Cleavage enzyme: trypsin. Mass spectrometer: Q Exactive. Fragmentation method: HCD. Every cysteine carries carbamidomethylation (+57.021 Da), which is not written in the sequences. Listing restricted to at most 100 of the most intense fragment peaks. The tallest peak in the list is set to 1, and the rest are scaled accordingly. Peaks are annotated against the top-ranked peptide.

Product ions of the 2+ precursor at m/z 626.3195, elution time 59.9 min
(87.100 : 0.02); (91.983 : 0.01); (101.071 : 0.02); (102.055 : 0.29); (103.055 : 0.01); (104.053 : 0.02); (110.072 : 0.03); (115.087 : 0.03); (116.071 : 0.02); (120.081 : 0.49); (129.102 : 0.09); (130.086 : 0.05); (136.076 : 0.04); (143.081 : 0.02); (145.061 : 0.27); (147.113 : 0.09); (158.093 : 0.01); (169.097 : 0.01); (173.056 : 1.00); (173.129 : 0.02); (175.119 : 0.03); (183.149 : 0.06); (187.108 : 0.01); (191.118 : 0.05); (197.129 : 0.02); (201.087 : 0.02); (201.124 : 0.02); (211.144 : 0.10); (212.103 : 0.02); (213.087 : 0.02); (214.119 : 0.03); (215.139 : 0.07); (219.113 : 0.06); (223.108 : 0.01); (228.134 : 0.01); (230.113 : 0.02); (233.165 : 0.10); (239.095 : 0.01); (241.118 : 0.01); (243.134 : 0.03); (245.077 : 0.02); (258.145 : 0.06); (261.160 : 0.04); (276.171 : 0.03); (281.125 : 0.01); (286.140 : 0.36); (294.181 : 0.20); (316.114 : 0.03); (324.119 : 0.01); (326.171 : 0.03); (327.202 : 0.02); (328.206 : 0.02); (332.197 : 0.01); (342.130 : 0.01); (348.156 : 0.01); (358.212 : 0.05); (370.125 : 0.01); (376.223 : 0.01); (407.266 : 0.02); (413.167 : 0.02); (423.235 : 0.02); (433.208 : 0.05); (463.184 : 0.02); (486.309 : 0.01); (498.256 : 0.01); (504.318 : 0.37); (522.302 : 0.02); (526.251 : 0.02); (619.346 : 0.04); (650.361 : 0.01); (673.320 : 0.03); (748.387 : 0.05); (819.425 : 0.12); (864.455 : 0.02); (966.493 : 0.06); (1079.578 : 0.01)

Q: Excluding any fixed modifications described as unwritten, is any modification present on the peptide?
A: Reportable modification: yes; carbamylation on the N-terminus.

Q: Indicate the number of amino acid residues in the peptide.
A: A total of 10 residues.

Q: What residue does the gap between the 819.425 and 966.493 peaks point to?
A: Gap 147.068: phenylalanine (F), residue mass 147.068.

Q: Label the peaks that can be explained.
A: 102.055: immonium E, 120.081: immonium F, 129.102: y1-H2O, 130.086: y1-NH3, 145.061: a1, 147.113: y1, 173.056: b1, 183.149: int PL-CO, 191.118: int FA-CO, 201.087: int AE, 211.144: int PL, 213.087: int DP, 219.113: int FA, 233.165: int LF-CO, 245.077: int ED, 258.145: a2, 261.160: int LF, 276.171: y2-H2O, 286.140: b2, 294.181: y2, 316.114: int AED, 324.119: int EDP-H2O, 326.171: int DPL, 332.197: int LFA, 342.130: int EDP, 348.156: int FAE, 358.212: int PLF, 407.266: y3, 413.167: int AEDP, 433.208: b3, 463.184: int FAED, 486.309: y4-H2O, 504.318: y4, 619.346: y5, 748.387: y6, 819.425: y7, 966.493: y8, 1079.578: y9

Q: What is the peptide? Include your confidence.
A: (carb)-ELFAEDPLFK (prob. 90%)

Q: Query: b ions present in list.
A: b1, b2 and b3.

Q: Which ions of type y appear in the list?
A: y1, y2, y3, y4, y5, y6, y7, y8 and y9.